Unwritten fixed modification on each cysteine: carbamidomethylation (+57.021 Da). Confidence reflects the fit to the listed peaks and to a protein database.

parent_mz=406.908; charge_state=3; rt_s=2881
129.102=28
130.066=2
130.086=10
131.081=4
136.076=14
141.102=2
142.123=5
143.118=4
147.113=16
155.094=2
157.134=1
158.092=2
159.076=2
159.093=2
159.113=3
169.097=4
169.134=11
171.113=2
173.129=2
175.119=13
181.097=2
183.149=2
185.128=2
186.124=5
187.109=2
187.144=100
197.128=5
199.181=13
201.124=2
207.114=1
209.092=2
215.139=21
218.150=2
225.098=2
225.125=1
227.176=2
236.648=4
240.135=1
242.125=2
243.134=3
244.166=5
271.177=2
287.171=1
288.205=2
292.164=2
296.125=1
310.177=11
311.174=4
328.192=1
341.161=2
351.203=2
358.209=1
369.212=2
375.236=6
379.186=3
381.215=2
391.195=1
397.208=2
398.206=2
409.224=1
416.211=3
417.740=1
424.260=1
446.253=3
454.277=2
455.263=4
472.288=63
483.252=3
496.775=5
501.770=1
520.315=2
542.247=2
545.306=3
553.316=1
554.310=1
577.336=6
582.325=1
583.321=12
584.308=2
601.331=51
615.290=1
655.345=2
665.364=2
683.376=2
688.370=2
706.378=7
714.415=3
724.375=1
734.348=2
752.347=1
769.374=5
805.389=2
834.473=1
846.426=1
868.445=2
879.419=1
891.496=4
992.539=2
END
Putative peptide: ILTGKEGPIYK
Probability correct: 0.99
Modifications: none | Elemental formula: C57H95N13O16 | Explained intensity: 24% | Order taken from the database: P8-I9
Interpreted peaks:
| m/z | ion |
|---|---|
| 147.113 | y1 |
| 310.177 | y2 |
| 520.315 | y4 |
| 577.336 | y5 |
| 706.378 | y6 |
| 834.473 | y7 |
| 417.740 | y7^2 |
| 891.496 | y8 |
| 446.253 | y8^2 |
| 992.539 | y9 |
| 496.775 | y9^2 |
| 553.316 | y10^2 |
| 369.212 | y10^3 |
| 227.176 | b2 |
| 129.102 | y1-H2O |
| 130.086 | y1-NH3 |
| 292.164 | y2-H2O |
| 688.370 | y6-H2O |
| 409.224 | y7-NH3^2 |
| 199.181 | a2 |
| 136.076 | imm(Y) |

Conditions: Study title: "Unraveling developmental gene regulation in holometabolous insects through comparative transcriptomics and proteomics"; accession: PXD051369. The sample was taken from Bombyx mori. Sample details: material: whole animal; time: egg, freshly laid (white); stage: egg. Digested with trypsin. Spectra from Orbitrap Exploris 480, fragmentation method HCD.